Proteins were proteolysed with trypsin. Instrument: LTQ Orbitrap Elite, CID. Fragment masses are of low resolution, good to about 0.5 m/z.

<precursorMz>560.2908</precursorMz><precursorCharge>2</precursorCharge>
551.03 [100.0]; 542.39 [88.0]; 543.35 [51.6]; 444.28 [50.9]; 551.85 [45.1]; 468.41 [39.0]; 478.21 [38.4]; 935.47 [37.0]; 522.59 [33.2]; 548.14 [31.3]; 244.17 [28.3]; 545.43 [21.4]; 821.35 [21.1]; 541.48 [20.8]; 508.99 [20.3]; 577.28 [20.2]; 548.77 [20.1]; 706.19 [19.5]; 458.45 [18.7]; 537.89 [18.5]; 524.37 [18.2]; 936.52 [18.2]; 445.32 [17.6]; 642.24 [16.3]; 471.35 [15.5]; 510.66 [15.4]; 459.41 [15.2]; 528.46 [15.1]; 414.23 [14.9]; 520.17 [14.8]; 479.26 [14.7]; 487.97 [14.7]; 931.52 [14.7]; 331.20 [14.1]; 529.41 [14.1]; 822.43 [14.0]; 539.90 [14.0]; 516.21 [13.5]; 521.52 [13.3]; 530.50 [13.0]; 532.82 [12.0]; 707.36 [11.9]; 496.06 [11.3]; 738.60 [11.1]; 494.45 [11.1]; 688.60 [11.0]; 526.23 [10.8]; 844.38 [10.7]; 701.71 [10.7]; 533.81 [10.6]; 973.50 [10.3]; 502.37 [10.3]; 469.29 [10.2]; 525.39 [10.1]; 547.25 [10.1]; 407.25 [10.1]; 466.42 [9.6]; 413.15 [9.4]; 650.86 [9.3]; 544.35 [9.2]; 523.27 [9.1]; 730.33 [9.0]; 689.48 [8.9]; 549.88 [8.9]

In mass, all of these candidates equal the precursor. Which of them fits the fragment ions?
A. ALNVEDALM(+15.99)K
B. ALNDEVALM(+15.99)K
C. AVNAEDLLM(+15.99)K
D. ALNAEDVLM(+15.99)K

Option B.

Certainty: 99%
Assignments:
- 407.25: y3
- 478.21: y4
- 577.28: y5
- 706.19: y6
- 821.35: y7
- 935.47: y8
- 468.41: y8^2
- 414.23: b4
- 642.24: b6
- 973.50: b9
- 551.03: parent-18^2
- 479.26: y4+i
- 822.43: y7+i
- 936.52: y8+i